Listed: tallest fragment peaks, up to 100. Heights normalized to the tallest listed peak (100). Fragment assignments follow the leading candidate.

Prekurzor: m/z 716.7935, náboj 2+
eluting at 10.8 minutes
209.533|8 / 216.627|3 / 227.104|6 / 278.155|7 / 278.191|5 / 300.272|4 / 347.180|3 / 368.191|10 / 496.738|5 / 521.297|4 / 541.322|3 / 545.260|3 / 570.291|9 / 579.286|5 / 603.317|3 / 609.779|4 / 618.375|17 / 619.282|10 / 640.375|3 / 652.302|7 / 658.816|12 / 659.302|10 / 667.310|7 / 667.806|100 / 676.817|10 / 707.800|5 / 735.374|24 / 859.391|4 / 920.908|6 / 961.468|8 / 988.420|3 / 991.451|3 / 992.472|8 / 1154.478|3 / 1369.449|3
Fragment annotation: 667.81 parent-H3PO4(2+); 278.16 b2; 707.80 parent-H2O(2+); 859.39 y7; 347.18 b3-H3PO4; 1154.48 b10-H3PO4; 988.42 y8
Peptide matches:
#1 R(+6)DS(ph)EEEFGSER(+6) - likely

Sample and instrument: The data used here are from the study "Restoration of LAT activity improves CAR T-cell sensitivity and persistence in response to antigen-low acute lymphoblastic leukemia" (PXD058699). Source organism: Homo sapiens. Recorded for this sample: strain: Jurkat (CD22BBz CAR clone) co-incubated with NALM6; material: cells; time: 15 min co-incubation; extract: phosphopeptides (TiO2 and Fe-NTA enrichment); fraction: high pH fraction 5. enzyme=trypsin. Instrument: Q Exactive HF-X (fragmentation by HCD).